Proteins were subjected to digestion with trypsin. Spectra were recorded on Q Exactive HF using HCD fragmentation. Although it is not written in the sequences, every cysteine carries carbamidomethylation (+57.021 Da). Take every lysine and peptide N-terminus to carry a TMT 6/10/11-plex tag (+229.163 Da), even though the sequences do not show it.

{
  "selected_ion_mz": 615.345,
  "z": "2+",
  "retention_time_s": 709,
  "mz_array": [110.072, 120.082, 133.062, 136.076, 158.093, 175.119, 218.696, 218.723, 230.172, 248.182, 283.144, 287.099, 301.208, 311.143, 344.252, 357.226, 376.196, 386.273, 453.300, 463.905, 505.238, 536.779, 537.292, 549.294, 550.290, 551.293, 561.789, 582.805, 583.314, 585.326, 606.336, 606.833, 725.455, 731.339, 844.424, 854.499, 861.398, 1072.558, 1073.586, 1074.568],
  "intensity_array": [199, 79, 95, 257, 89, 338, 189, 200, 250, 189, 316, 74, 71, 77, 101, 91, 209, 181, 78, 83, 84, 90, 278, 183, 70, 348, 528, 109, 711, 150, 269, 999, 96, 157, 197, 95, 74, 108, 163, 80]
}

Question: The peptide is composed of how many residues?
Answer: Number of residues: 9.

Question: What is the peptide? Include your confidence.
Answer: RLPEESGGR (99%)

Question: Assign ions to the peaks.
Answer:
- y1, 175.119
- y4, 376.196
- y5, 505.238
- y7, 731.339
- y8, 844.424
- b1, 386.273
- b4, 725.455
- b5, 854.499
- y1-NH3, 158.093
- prec-H2O^2+, 606.336
- prec-NH3^2+, 606.833
- tag ion, 230.172